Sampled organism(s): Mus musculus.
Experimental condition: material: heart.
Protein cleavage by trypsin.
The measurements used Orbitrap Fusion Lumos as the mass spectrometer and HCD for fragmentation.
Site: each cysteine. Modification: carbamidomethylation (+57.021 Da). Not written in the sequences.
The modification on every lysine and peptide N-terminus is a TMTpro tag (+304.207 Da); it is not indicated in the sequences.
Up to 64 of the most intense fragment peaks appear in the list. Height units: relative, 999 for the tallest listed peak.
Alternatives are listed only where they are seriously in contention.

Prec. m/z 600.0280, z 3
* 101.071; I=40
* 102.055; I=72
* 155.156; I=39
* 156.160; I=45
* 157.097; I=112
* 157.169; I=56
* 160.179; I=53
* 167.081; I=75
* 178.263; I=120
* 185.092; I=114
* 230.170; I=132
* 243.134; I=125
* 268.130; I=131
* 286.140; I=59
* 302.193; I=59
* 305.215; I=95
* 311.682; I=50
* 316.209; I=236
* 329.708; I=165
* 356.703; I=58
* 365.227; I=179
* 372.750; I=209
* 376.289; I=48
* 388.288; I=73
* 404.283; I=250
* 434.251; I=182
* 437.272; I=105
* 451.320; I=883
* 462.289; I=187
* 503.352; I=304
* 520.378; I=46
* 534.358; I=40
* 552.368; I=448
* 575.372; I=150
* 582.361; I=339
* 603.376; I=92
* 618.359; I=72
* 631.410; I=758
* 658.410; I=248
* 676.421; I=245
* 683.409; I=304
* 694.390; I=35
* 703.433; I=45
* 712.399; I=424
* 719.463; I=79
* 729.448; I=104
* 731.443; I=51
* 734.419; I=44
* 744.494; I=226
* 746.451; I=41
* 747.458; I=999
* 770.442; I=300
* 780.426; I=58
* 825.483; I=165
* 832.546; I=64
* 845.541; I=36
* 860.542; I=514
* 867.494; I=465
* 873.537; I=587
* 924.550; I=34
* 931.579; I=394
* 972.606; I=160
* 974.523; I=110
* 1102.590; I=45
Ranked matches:
#1 EIVTLAPSTMK [confident]
Error: +3.0 ppm | Explained intensity: 40% | Backbone bonds with an ion: 7 of 10 | Protein: Beta-actin-like protein 2 (Actbl2, Q8BFZ3) | Position in protein: 317-327 | Measured neutral mass: 1797.062 Da | Order not shown by the fragments: E1-T4
Fragment annotation: 451.320 (y1 +K), 582.361 (y2 +M), 683.409 (y3 +T), 770.442 (y4 +S), 867.494 (y5 +P), 747.458 (b4), 860.542 (b5 +L), 931.579 (b6 +A), 729.448 (b4-H2O), 719.463 (a4), 832.546 (a5), 268.130 (PST-H2O internal), 286.140 (PST internal), 102.055 (Imm-E), 305.215 (tag ion)
Probable second peptide in the scan: VVQLEVLCTK, charge 3, m/z 599.70; its peaks: 503.352 (b2), 552.368 (y2), 631.410 (b3), 712.399 (y3), 744.494 (b4), 825.483 (y4), 873.537 (b5), 924.550 (y5), 972.606 (b6)